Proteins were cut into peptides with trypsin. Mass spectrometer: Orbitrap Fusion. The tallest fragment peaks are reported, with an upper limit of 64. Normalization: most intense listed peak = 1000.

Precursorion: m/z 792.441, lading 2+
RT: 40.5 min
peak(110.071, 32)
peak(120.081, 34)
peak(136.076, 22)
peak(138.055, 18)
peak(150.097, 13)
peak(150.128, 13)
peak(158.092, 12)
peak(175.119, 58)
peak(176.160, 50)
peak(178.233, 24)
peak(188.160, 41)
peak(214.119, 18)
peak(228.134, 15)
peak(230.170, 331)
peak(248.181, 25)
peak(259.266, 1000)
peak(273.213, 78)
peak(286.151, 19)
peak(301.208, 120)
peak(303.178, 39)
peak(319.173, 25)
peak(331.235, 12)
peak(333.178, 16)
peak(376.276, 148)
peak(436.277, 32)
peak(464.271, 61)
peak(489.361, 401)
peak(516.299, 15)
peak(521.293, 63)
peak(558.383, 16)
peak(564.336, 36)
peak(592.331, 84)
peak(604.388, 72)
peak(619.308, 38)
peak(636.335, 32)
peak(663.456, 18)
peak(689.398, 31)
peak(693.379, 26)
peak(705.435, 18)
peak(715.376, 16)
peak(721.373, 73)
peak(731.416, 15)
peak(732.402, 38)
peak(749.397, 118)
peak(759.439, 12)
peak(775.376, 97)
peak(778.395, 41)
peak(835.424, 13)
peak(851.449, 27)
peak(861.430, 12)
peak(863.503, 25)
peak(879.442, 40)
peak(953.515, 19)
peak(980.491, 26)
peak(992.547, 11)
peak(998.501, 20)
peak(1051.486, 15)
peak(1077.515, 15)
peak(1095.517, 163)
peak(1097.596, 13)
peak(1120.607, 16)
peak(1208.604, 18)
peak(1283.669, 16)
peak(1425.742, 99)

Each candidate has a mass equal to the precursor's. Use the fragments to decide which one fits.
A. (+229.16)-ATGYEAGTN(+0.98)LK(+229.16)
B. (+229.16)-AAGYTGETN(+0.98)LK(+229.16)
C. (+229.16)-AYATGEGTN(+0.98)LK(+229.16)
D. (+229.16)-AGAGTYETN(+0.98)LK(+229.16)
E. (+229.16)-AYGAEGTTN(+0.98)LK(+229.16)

E, which is (+229.16)-AYGAEGTTN(+0.98)LK(+229.16).

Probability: 0.99
Identified fragments:
m/z 136.08: immonium Y
m/z 230.17: cleaved tag
m/z 273.21: a1
m/z 301.21: b1
m/z 376.28: y1
m/z 436.28: a2
m/z 464.27: b2
m/z 489.36: y2
m/z 521.29: b3
m/z 564.34: a4
m/z 592.33: b4
m/z 604.39: y3
m/z 693.38: a5
m/z 705.44: y4
m/z 721.37: b5
m/z 778.40: b6
m/z 851.45: a7
m/z 861.43: b7-H2O
m/z 863.50: y6
m/z 879.44: b7
m/z 980.49: b8
m/z 992.55: y7
m/z 1077.52: b9-H2O
m/z 1095.52: b9
m/z 1120.61: y9
m/z 1208.60: b10
m/z 1283.67: y10